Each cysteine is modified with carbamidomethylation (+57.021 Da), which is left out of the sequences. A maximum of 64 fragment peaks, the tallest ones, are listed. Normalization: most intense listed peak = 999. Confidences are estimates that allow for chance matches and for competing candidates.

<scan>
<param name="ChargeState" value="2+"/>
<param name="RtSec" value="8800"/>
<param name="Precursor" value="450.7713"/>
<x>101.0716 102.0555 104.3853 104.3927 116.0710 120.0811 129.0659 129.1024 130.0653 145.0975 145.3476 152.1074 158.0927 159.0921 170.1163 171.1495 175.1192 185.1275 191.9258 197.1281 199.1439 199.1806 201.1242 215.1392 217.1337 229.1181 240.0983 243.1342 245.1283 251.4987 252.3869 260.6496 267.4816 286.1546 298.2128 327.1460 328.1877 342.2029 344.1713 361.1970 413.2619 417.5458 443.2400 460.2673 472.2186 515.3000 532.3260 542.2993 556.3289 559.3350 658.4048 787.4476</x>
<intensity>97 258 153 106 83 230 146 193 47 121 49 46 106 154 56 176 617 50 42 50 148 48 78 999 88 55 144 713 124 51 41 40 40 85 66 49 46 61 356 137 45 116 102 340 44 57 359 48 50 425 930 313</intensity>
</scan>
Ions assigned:
| m/z | ion |
|---|---|
| 102.0555 | imm E |
| 158.0927 | y1-NH3 |
| 159.0921 | imm W |
| 171.1495 | internal VV-CO |
| 175.1192 | y1 |
| 199.1439 | internal VV |
| 201.1242 | internal EV-CO |
| 215.1392 | a2 |
| 229.1181 | internal EV |
| 243.1342 | b2 |
| 286.1546 | internal VW |
| 298.2128 | internal VVV |
| 328.1877 | internal EVV |
| 342.2029 | b3 |
| 344.1713 | y2-NH3 |
| 361.1970 | y2 |
| 443.2400 | y3-NH3 |
| 460.2673 | y3 |
| 559.3350 | y4 |
| 658.4048 | y5 |
| 787.4476 | y6 |
Proposed sequence: LEVVVWR
Posterior probability: 90%
Mods: none
Matched intensity: 69%
Cleavages seen: 6 of 6
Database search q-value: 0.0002
From protein: DNA topoisomerase 4 subunit B (parE, A0ABR4RBA3)
Location: 157-163
Precursor neutral mass: 899.528 Da

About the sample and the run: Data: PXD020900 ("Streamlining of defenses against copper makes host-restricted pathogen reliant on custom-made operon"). The sample was sourced from Bordetella bronchiseptica. Sample conditions: material: cells; medium: Stainer-Scholte medium. The digest was prepared with trypsin. MS instrument: Q Exactive.